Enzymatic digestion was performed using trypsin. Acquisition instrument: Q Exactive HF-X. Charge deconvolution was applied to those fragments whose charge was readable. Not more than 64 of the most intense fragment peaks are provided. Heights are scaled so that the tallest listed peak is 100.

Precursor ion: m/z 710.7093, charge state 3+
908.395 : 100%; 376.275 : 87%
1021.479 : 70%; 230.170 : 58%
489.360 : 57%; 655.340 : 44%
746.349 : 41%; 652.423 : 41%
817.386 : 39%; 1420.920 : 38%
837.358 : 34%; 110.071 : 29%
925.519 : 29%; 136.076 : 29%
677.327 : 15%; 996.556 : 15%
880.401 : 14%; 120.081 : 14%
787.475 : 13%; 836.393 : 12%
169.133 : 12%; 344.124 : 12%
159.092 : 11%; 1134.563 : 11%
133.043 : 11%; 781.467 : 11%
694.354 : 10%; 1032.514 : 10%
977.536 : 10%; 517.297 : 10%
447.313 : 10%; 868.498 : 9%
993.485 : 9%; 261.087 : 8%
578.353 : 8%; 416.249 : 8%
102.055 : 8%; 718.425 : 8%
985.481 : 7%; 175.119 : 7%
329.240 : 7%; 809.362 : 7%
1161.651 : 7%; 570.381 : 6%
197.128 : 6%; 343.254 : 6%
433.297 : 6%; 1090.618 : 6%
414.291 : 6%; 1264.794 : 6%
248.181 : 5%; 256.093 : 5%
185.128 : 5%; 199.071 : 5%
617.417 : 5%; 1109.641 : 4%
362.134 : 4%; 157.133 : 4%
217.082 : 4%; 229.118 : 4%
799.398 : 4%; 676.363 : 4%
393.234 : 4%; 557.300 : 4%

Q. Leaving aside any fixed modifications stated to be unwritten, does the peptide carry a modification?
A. Yes, record a TMT 6/10/11-plex tag on the N-terminus, carbamidomethylation on C3, carbamidomethylation on C4 and a TMT 6/10/11-plex tag on K14.

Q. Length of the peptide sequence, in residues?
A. 14 residues.

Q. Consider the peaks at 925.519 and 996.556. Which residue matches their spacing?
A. The peaks are 71.037 apart, matching alanine (A) with residue mass 71.037.

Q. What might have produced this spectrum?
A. {"[+229.1629]-WTC[+57.0215]C[+57.0215]ALLAGSEYLK[+229.1629]": "99%"}

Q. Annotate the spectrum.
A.
  376.275 y1
  489.360 y2
  652.423 y3
  781.467 y4
  868.498 y5
  925.519 y6
  996.556 y7
  1109.641 y8
  416.249 b1
  517.297 b2
  677.327 b3
  837.358 b4
  908.395 b5
  1021.479 b6
  1134.563 b7
  809.362 a4
  880.401 a5
  993.485 a6
  157.133 internal AL-CO
  185.128 internal AL
  199.071 internal SE-H2O
  217.082 internal SE
  102.055 E immonium
  133.043 C(cam) immonium
  136.076 Y immonium
  159.092 W immonium
  230.170 intact tag

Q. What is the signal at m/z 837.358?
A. Identity of m/z 837.358: b4 - the first 4 residues (WTCC), charge 1+.

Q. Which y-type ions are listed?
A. y1, y2, y3, y4, y5, y6, y7 and y8.

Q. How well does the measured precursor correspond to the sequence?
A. Referenced to the computed m/z of 710.7091, the error is +0.3 ppm.

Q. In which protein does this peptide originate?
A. Eukaryotic translation initiation factor 3 subunit D (EIF3D, O15371), residues 435 to 448.